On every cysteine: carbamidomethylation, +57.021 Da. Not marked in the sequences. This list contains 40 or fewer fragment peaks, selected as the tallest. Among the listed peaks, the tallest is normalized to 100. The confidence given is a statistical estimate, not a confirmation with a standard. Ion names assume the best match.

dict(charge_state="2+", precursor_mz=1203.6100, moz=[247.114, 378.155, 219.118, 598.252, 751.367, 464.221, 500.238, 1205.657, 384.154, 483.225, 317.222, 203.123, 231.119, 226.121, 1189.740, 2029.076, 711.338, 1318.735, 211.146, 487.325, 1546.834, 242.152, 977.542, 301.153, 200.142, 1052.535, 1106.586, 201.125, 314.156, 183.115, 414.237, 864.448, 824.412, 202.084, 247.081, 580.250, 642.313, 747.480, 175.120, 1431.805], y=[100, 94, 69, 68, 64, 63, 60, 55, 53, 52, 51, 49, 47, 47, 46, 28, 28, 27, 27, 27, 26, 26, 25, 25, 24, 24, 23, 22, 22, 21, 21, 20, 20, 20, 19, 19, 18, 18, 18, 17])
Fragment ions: b2-CH4SO (183.115); int(IS) (201.125); int(VM-CO) (203.123); a2 (219.118); int(VM) (231.119); int(MD) (247.081); b2 (247.114); b3-CH4SO (314.156); b3 (378.155); int(PGDN) (384.154); y4 (464.221); int(PGDNV) (483.225); int(PGDNVD) (598.252); y7 (751.367); y8 (864.448); y9 (977.542); y10 (1106.586); y11 (1205.657); y12 (1318.735); y13 (1431.805); y14 (1546.834); y19 (2029.076)
Leading candidate: M[Oxidation]VMPGDNVDIIVELISSIAMDK
Confidence: tentative
Could also be: MVM[Oxidation]PGDNVDIIVELISSIAMDK (tentative)
The site of the modification is ambiguous.
Measured neutral mass: 2405.205 Da

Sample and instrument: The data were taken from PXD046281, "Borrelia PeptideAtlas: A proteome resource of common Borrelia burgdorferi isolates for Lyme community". Organism(s): Borreliella burgdorferi. The sample: strain: B31; time: stationary phase; method: Q Exactive.